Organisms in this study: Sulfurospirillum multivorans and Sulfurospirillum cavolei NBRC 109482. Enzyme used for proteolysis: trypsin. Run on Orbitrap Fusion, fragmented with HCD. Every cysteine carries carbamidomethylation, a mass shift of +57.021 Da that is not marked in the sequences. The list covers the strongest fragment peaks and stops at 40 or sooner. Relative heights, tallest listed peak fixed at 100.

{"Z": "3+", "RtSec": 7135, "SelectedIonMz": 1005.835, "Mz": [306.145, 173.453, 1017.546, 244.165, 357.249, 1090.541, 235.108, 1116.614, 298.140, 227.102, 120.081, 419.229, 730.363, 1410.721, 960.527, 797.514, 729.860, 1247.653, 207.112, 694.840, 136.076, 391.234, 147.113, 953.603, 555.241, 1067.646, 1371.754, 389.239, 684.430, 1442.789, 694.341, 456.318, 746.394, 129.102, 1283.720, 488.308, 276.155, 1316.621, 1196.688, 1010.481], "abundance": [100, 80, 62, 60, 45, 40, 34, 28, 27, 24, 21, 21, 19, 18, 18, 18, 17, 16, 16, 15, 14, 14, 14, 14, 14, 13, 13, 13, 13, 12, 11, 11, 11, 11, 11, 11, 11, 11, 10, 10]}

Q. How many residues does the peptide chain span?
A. A total of 27 residues.

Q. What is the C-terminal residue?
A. Lysine [K].

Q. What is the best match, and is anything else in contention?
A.
- GILDGKYDDLPEAAFYMVGTIEEVIEK 0.99

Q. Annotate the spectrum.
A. {"imm(F)": 120.08, "y1-18": 129.10, "imm(Y)": 136.08, "y1": 147.11, "y2": 276.16, "internal PEA": 298.14, "y3": 389.24, "y4": 488.31, "b13^2+": 694.34, "b13^2+ isotope": 694.84, "b14^2+": 729.86, "b14^2+ isotope": 730.36, "y6": 746.39, "y8": 960.53, "y9": 1017.55, "b10": 1090.54, "y10": 1116.61, "y11": 1247.65, "y12": 1410.72}

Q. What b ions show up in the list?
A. b10, b13 and b14.